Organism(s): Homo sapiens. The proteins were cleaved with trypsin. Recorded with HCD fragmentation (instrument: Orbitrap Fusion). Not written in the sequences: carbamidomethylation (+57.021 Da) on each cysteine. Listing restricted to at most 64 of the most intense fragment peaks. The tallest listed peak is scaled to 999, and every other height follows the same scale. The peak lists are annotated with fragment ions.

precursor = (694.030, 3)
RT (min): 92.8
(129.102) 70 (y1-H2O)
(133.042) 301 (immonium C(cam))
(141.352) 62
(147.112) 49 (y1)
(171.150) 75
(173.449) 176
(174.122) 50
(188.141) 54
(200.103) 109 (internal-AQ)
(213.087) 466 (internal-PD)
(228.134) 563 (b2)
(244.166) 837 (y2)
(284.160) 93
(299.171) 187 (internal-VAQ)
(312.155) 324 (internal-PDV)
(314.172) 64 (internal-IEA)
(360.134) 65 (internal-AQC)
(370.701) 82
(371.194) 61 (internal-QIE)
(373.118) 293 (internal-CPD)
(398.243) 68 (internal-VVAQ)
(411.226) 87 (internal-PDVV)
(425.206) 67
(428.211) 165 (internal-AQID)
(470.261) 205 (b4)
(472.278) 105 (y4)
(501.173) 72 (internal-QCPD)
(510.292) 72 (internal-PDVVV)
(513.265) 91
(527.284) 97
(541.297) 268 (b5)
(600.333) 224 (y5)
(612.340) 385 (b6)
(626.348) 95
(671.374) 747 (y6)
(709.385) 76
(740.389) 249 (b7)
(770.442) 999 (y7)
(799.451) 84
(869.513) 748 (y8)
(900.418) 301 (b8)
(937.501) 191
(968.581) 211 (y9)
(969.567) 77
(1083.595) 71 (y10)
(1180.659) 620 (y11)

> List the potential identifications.
#1 VQIEAAQCPDVVVAQIDPK: firm

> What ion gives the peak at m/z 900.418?
It is b8 at m/z 900.418: the first 8 residues (VQIEAAQC), charge 1+.

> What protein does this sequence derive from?
Gem-associated protein 2 (GEMIN2, O14893), residues 56 to 74.

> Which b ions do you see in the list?
b2, b4, b5, b6, b7 and b8.